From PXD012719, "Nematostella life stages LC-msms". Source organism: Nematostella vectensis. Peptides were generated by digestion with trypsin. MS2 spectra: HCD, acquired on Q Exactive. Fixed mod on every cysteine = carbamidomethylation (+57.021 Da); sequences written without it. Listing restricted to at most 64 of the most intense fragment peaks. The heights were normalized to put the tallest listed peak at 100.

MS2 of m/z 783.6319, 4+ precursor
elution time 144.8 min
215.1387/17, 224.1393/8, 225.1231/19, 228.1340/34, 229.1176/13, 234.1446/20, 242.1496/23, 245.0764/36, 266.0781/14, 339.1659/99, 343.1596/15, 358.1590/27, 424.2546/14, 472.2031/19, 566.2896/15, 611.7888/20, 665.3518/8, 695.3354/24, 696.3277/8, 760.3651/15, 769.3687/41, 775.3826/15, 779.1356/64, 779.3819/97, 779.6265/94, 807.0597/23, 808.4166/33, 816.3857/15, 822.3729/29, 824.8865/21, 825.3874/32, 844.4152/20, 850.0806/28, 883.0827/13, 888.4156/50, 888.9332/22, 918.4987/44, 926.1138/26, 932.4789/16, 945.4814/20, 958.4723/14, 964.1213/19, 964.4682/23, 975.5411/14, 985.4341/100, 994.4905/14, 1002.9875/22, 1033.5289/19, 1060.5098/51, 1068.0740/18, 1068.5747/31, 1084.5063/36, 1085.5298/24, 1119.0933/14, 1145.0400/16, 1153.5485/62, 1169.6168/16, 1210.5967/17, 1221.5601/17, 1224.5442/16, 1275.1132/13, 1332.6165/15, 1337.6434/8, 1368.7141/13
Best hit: QINLDEIWDDLKEGIQHVYNQQSMSK (0.99)
Modifications: none
Elemental formula: C136H211N37O46S
Calculated mass: 3130.5030 Da
Mass error: -1.4 ppm
Intensity explained: 77%
Cleavages seen: 17 of 25
Organism: Nematostella vectensis
Peak identities: 224.1393 -> b2-H2O, 225.1231 -> b2-NH3, 228.1340 -> internal IN, 229.1176 -> internal LD, 234.1446 -> y2, 242.1496 -> b2, 245.0764 -> internal DE, 339.1659 -> b3-NH3, 343.1596 -> internal NLD, 358.1590 -> internal LDE, 472.2031 -> internal NLDE, 566.2896 -> b5-H2O, 695.3354 -> b6-H2O, 696.3277 -> b6-NH3, 760.3651 -> y13++, 769.3687 -> y19+++, 779.1356 -> prec-H2O++++, 779.3819 -> prec-NH3++++, 779.6265 -> prec-NH3++++ iso1, 807.0597 -> y20+++, 808.4166 -> b7-H2O, 816.3857 -> y14-NH3++, 822.3729 -> y7, 824.8865 -> y14++, 825.3874 -> y14++ iso1, 850.0806 -> y21+++, 888.4156 -> y22+++, 888.9332 -> y15++, 926.1138 -> y23+++, 945.4814 -> y16++, 964.1213 -> y24+++, 985.4341 -> y8, 994.4905 -> b8-H2O, 1002.9875 -> y17++, 1060.5098 -> y18++, 1084.5063 -> y9, 1145.0400 -> y19-NH3++, 1153.5485 -> y19++, 1221.5601 -> y10, 1224.5442 -> b10-H2O, 1332.6165 -> y11-NH3, 1337.6434 -> b11-H2O